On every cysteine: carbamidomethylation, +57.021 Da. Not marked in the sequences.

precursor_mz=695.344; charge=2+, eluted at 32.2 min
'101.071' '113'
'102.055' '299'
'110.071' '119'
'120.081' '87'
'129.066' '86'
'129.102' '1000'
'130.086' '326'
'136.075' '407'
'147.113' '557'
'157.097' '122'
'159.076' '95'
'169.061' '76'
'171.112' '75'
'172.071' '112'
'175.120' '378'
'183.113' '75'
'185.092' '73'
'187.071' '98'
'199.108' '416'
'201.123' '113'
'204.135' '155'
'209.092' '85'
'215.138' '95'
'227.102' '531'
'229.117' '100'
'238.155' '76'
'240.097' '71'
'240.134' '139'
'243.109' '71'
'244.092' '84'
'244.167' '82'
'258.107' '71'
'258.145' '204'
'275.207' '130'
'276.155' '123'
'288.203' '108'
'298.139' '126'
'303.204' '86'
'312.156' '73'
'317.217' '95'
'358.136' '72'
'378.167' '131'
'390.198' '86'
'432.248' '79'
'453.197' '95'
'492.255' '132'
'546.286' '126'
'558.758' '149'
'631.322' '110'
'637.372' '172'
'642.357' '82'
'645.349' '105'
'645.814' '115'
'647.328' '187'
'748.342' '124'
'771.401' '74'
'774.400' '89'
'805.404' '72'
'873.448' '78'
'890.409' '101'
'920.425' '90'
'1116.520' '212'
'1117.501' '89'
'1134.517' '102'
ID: VGGTSDVEVNEK(+27.99)K
Match probability: 75%
Could also be: none
Observed mass: 1388.673 Da
Fragment assignments:
102.055: imm(E)
129.102: a2
130.086: y1-17
147.113: y1
157.097: b2
303.204: y2
432.248: y3
546.286: y4
645.349: y5
645.814: y12^2
774.400: y6

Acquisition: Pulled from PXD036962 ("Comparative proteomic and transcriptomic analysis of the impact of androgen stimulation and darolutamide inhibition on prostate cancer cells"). The sample analysed here came from Homo sapiens. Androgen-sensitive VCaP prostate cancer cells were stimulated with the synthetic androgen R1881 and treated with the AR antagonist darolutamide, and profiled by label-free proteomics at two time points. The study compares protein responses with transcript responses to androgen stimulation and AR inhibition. Conditions of this sample: strain: VCaP; material: prostate cancer cell line. Proteins were subjected to digestion with trypsin. Run on Q Exactive Plus, fragmented with HCD.